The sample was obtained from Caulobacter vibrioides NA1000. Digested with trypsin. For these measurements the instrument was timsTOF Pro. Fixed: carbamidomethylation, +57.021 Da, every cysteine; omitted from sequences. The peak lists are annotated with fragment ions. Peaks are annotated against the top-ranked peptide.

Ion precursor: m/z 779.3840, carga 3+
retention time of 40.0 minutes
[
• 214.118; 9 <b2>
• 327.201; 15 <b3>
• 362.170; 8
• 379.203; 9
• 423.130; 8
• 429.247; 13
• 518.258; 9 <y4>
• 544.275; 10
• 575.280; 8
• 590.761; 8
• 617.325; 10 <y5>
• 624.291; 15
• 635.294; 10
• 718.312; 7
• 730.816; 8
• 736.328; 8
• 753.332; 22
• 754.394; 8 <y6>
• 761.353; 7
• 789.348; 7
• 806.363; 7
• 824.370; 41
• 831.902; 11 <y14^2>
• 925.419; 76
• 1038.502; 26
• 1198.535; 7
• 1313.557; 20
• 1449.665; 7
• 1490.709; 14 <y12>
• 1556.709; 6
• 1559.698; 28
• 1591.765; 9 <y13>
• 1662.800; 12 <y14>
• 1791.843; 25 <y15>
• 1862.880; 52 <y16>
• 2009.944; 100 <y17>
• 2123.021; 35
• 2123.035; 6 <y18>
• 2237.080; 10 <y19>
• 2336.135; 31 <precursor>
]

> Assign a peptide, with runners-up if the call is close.
VNLFAEATGDHQWIHVDVER (0.99)
Probable co-eluting peptide: VFDCLTAEMNGFR [z=2] - 362.170 is b3, 624.291 is y5, 753.332 is y6, 824.370 is y7, 925.419 is y8, 1038.502 is y9, 1198.535 is y10, 1313.557 is y11